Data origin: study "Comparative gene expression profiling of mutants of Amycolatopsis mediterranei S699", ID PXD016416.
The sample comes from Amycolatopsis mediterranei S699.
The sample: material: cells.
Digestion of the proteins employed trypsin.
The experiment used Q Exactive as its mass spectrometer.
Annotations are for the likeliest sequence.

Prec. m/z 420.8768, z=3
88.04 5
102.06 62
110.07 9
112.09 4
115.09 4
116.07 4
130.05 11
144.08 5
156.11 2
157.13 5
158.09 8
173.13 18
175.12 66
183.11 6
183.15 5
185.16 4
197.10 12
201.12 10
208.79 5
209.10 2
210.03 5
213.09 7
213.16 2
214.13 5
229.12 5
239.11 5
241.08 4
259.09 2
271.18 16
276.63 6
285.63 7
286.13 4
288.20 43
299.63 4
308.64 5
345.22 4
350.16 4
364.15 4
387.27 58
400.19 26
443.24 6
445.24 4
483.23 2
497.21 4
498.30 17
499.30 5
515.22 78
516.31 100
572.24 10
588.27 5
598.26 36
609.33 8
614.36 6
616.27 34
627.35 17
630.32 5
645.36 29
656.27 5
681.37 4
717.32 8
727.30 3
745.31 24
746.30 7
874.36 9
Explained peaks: 175.12 [y1], 288.20 [y2], 387.27 [y3], 516.31 [y4], 645.36 [y5], 214.13 [b2], 400.19 [b4], 515.22 [b5], 616.27 [b6], 308.64 [b6++], 745.31 [b7], 158.09 [y1-NH3], 271.18 [y2-NH3], 498.30 [y4-H2O], 627.35 [y5-H2O], 197.10 [b2-NH3], 497.21 [b5-H2O], 598.26 [b6-H2O], 299.63 [b6-H2O++], 727.30 [b7-H2O], 364.15 [b7-H2O++], 588.27 [a6], 717.32 [a7], 185.16 [internal VI-CO], 201.12 [internal EV-CO], 213.16 [internal VI], 229.12 [internal EV], 241.08 [internal EE-H2O], 259.09 [internal EE], 88.04 [Imm-D], 102.06 [Imm-E], 112.09 [Imm-R-NH3]
Call: GRADDTEEVIR (prob. 0.99)
Error: -1.6 ppm
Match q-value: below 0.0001
Source protein: Adenylate kinase (adk, A0A9R0NRA5)
Location: 129-139
Protein's organism: Amycolatopsis mediterranei
Stretches of unproven order: G1-R2, A3-D4